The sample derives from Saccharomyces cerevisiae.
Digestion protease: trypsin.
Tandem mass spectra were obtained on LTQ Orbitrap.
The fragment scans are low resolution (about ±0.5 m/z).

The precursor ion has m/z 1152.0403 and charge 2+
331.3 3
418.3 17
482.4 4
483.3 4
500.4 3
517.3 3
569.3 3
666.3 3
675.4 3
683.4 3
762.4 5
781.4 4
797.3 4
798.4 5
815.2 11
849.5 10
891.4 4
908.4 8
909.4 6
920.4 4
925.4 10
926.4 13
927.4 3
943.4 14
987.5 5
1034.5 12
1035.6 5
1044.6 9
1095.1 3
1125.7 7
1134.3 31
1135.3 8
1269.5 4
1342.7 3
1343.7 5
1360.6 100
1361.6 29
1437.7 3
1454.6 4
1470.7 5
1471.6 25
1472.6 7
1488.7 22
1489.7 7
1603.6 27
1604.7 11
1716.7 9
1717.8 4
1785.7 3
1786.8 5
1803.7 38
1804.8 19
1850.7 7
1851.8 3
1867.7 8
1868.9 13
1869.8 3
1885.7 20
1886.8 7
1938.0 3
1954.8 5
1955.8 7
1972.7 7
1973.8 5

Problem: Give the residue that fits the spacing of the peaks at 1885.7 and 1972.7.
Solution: The gap amounts to 87.0; the matching residue is serine (S) at residue mass 87.0.

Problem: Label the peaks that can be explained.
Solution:
ion	m/z
y3	331.3
y4	418.3
y5	517.3
y7	675.4
y8	762.4
y9	849.5
y10	920.4
y11	1034.5
y14	1360.6
y15	1488.7
y16	1603.6
y17	1716.7
y18	1803.7
y20(2+)	987.5
y21(2+)	1044.6
y22(2+)	1095.1
b8	815.2
b9	943.4
b12	1269.5
b14	1454.6
b19	1885.7
b20	1972.7
y14-H2O	1342.7
y14-NH3	1343.7
y15-H2O	1470.7
y15-NH3	1471.6
y18-H2O	1785.7
b6-H2O	569.3
b7-NH3	683.4
b8-H2O	797.3
b8-NH3	798.4
b9-H2O	925.4
b9-NH3	926.4
b14-NH3	1437.7
b19-H2O	1867.7
b19-NH3	1868.9
b20-H2O	1954.8
b9-NH3 isotope	927.4
y11 isotope	1035.6
y14 isotope	1361.6
y15-NH3 isotope	1472.6
y15 isotope	1489.7
y16 isotope	1604.7
y17 isotope	1717.8
y18 isotope	1804.8
b19-NH3 isotope	1869.8
b19 isotope	1886.8

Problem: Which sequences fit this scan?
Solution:
- NTNGISLDQPNDNASSSAVSPSK: confident, 99%

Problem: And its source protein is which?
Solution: Protein DOA1 (DOA1, P36037), residues 438 to 460.

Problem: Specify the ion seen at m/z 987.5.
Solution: m/z 987.5 corresponds to y20(2+), i.e. the last 20 residues (GISLDQPNDNASSSAVSPSK), charge 2+.

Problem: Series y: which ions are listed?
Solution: y3, y4, y5, y7, y8, y9, y10, y11, y14, y15, y16, y17, y18, y20, y21 and y22.

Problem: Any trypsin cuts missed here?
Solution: None were missed.